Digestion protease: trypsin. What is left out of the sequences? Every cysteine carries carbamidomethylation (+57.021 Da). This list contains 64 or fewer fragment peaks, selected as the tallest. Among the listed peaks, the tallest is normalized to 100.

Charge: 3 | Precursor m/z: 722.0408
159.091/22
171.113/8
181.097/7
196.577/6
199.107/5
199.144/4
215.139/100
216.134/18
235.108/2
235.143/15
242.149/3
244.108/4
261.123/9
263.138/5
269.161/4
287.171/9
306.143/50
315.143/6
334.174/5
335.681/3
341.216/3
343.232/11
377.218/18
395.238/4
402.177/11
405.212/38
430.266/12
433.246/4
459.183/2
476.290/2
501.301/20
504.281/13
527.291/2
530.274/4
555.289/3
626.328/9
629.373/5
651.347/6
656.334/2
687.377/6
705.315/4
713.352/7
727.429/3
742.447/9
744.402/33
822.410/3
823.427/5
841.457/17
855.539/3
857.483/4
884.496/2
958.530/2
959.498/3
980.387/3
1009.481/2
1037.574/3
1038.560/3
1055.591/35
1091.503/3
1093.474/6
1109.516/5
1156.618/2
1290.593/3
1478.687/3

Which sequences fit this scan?
AAYVVFNGGETPTLGWASKPV
Est. probability: 0.99
Could also be: none

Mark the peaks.
159.091 is immonium W | 171.113 is internal LG | 181.097 is internal TP-H2O | 199.107 is internal TP | 199.144 is internal VV | 215.139 is y2 | 216.134 is internal SK | 235.108 is internal AY | 235.143 is internal YV-CO | 242.149 is y5-H2O++ | 244.108 is internal GW | 263.138 is internal YV | 269.161 is internal ASK-H2O | 287.171 is internal ASK | 306.143 is b3 | 315.143 is internal GWA | 334.174 is internal AYV | 335.681 is y6-NH3++ | 343.232 is y3 | 377.218 is a4 | 402.177 is internal GWAS | 405.212 is b4 | 430.266 is y4 | 433.246 is internal AYVV | 501.301 is y5 | 504.281 is b5 | 555.289 is internal PTLGW | 626.328 is internal PTLGWA | 651.347 is b6 | 687.377 is y6 | 744.402 is y7 | 822.410 is b8 | 857.483 is y8 | 958.530 is y9 | 1037.574 is y10-H2O | 1038.560 is y10-NH3 | 1055.591 is y10 | 1091.503 is b11-H2O | 1109.516 is b11 | 1290.593 is b13-NH3

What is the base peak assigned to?
The signal at m/z 215.139 is annotated y2: the last 2 residues (PV), charge 1+.